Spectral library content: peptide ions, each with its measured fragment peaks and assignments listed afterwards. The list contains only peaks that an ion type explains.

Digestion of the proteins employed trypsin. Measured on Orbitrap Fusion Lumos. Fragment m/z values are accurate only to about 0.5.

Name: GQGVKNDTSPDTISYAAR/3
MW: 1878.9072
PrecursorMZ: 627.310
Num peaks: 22
435.24 74 b9-18^2
480.35 238 y4
497.42 479 y9^2
567.36 999 y5
600.77 175 b12^2
621.58 101 prec-18^3
657.71 80 b13^2
680.46 300 y6
699.41 135 b7
764.47 100 y7-17
781.45 486 y7
800.51 167 b8
848.31 144 y16^2
869.49 225 b9-18
878.50 75 y8-18
887.49 452 b9
896.44 404 y8
975.53 124 y9-18
993.53 625 y9
1080.58 109 y10
1099.62 76 b11
1200.65 103 b12
Certainty: very strong, 99%

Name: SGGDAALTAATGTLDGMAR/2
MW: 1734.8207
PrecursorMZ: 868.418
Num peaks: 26
317.22 81 b4
370.27 99 b5-18
388.30 71 b5
434.37 229 y4
441.31 129 b6-18
459.29 150 b6
531.29 64 y5-18
549.39 53 y5
554.38 56 b7-18
572.33 65 b7
655.41 59 b8-18
673.42 69 b8
726.45 62 b9-18
763.48 61 y7
820.49 248 y8
859.59 62 prec-18^2
921.55 332 y9
974.58 67 y10-18
992.57 499 y10
1063.60 562 y11
1074.63 62 b13
1146.67 99 y12-18
1164.64 999 y12
1259.69 112 y13-18
1277.70 516 y13
1348.76 229 y14
Certainty: very strong, 99%

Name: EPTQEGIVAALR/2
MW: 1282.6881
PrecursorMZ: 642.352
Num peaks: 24
175.15 61 y1
209.10 51 b2-18
288.28 61 y2
342.22 56 y3-17
359.27 130 y3
430.31 277 y4
438.34 151 b4-18
469.76 84 y9-18^2
512.39 60 y5-17
529.41 526 y5
567.27 169 b5-18
578.01 119 y11^2
624.33 228 b6-18
633.57 126 prec-18^2
699.49 999 y7
737.41 104 b7-18
810.52 102 y8-18
828.54 742 y8
836.51 53 b8-18
925.57 75 b9
939.55 171 y9-17
956.59 209 y9
1039.62 72 y10-18
1057.63 351 y10
Certainty: very strong, 99%